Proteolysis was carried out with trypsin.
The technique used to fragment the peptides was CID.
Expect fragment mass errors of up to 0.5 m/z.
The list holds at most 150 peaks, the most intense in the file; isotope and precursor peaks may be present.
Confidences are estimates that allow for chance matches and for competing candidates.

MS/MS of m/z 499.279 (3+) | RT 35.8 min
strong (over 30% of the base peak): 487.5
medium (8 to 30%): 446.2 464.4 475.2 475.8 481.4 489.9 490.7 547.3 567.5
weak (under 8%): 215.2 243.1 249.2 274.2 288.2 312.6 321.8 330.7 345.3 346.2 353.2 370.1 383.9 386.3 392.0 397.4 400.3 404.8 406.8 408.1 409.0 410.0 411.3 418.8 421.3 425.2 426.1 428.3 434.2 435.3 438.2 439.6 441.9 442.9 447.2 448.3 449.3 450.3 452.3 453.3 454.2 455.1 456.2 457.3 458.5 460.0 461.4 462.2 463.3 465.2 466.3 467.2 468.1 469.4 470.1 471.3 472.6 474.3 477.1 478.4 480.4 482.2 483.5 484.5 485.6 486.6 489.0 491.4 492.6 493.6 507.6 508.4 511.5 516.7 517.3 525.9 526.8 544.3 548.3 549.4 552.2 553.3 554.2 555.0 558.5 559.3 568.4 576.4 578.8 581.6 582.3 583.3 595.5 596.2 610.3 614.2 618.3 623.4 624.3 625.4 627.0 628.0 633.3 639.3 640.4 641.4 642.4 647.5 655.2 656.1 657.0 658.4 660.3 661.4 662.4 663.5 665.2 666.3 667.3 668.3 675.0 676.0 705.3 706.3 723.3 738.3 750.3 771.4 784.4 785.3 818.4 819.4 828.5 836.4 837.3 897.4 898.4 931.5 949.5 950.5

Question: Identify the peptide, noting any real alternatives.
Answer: ELQHASGLLTTGLR
Estimated confidence: firm

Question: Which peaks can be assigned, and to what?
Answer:
547.3: y5
475.2: b9++
446.2: y4
567.5: b11-H2O++
345.3: y3
525.9: b10++
548.3: y5 isotope
818.4: b8-H2O
576.4: b11++
660.3: y6
836.4: b8
837.3: b8 isotope
447.2: y4 isotope
819.4: b8-H2O isotope

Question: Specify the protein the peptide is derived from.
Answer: Thioredoxin domain-containing protein (CHLRE_06g282651v5, A0A2K3DPS9), residues 159 to 172.

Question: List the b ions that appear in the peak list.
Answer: b8, b9, b10 and b11.